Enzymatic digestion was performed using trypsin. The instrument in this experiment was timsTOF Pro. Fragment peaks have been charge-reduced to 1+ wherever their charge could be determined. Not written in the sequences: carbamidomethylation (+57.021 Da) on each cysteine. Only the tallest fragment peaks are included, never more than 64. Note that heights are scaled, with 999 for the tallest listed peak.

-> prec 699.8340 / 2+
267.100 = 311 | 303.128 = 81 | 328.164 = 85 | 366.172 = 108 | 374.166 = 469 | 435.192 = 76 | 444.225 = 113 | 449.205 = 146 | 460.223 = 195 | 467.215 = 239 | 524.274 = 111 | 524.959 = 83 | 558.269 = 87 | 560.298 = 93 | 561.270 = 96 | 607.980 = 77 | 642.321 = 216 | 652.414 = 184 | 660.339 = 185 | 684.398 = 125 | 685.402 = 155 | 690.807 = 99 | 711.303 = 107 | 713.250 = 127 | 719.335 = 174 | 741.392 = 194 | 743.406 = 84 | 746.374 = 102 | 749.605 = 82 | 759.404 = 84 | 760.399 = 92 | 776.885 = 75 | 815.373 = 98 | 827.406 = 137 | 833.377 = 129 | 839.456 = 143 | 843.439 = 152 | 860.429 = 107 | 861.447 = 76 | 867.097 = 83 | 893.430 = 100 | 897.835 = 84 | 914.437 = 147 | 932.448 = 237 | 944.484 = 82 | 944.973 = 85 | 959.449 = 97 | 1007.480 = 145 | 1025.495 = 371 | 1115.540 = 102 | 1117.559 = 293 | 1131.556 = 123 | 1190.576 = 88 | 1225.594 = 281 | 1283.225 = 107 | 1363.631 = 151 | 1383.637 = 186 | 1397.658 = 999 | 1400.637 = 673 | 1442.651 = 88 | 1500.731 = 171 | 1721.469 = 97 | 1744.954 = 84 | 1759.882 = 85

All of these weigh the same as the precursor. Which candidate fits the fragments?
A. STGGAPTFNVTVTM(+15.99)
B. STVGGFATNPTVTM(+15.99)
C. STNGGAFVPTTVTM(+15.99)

A fits best. For the b and y ions, the match counts are 9 for A, 4 for B and 5 for C.

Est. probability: 99%
Fragment ions: [(267.10, "y2"), (303.13, "b4"), (366.17, "y3"), (374.17, "b5"), (449.21, "y4-18"), (467.22, "y4"), (719.34, "b8"), (815.37, "b9-18"), (833.38, "b9"), (914.44, "b10-18"), (932.45, "b10"), (1007.48, "y9-18"), (1025.50, "y9"), (1115.54, "b12-17")]